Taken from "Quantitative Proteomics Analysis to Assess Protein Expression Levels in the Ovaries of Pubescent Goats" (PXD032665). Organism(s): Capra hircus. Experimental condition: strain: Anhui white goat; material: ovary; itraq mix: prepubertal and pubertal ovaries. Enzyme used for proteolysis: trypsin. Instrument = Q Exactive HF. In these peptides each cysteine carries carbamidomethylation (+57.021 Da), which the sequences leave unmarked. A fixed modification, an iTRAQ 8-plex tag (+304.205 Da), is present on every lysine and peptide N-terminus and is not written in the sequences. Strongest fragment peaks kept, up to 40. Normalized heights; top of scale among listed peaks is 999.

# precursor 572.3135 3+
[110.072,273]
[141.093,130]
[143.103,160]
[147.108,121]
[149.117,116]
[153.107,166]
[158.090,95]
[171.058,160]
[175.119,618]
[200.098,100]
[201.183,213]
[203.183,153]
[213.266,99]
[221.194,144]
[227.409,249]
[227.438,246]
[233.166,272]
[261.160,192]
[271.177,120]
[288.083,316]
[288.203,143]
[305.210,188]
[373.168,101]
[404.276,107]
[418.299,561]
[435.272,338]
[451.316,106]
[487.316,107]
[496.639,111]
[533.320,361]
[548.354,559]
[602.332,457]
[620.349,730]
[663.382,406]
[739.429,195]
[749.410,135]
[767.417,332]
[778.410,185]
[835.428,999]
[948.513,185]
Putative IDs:
1. LN(deam)SFLGDDIFLR, high, 99%
Modified residues: deamidation on N2; Formula: C72[13C]7H123N18[15N]O23; Error: -3.4 ppm; Bonds covered: 11 of 11; Order not fixed by the main ion series: none
Fragment ions:
[110.072,273] <unknown>
[141.093,130] <unknown>
[143.103,160] <unknown>
[147.108,121] <unknown>
[149.117,116] <unknown>
[153.107,166] <unknown>
[158.090,95] <y1-NH3>
[171.058,160] <unknown>
[175.119,618] <y1>
[200.098,100] <unknown>
[201.183,213] <unknown>
[203.183,153] <unknown>
[213.266,99] <unknown>
[221.194,144] <unknown>
[227.409,249] <unknown>
[227.438,246] <unknown>
[233.166,272] <internal-FL-CO>
[261.160,192] <internal-FL>
[271.177,120] <y2-NH3>
[288.083,316] <internal-GDD>
[288.203,143] <y2>
[305.210,188] <tag ion>
[373.168,101] <unknown>
[404.276,107] <unknown>
[418.299,561] <b1>
[435.272,338] <y3>
[451.316,106] <unknown>
[487.316,107] <unknown>
[496.639,111] <unknown>
[533.320,361] <b2>
[548.354,559] <y4>
[602.332,457] <unknown>
[620.349,730] <b3>
[663.382,406] <y5>
[739.429,195] <a4>
[749.410,135] <b4-H2O>
[767.417,332] <b4>
[778.410,185] <y6>
[835.428,999] <y7>
[948.513,185] <y8>